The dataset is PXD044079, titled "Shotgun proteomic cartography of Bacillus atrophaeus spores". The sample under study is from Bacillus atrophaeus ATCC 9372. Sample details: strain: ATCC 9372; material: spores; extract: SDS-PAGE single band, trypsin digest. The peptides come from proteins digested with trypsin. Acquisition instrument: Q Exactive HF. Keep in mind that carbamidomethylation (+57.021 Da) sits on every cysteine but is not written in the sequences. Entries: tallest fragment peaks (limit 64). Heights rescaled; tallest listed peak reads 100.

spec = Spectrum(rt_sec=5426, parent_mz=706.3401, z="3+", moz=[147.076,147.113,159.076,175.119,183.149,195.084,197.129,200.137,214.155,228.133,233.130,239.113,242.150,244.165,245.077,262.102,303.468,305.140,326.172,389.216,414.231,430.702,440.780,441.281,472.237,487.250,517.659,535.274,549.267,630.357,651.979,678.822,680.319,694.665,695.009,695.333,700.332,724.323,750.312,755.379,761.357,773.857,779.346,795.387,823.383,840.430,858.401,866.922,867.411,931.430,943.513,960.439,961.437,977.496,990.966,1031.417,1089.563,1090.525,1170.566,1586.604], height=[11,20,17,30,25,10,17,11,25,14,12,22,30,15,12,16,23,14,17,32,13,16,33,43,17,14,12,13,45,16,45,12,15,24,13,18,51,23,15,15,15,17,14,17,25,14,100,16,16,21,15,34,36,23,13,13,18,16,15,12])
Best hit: HTQHLNELLHDAVVPLDQ + a calcium ion in place of two protons (+37.947 Da) (site open)
Posterior probability: 40%
Also possible: -
Observed mass: 2115.998 Da
Fragment ions: {"147.08": "y1 +Q", "262.10": "y2 +D", "472.24": "y4 +PL", "239.11": "b2 +HT", "430.70": "b7++", "487.25": "b8++ +L", "724.32": "b12++", "773.86": "b13++ +V", "823.38": "b14++ +V", "245.08": "y2-NH3", "866.92": "y15-H2O++", "867.41": "y15-NH3++", "931.43": "y16-NH3++", "535.27": "b9-NH3++", "700.33": "precursor-H2O+++", "326.17": "int. PLD"}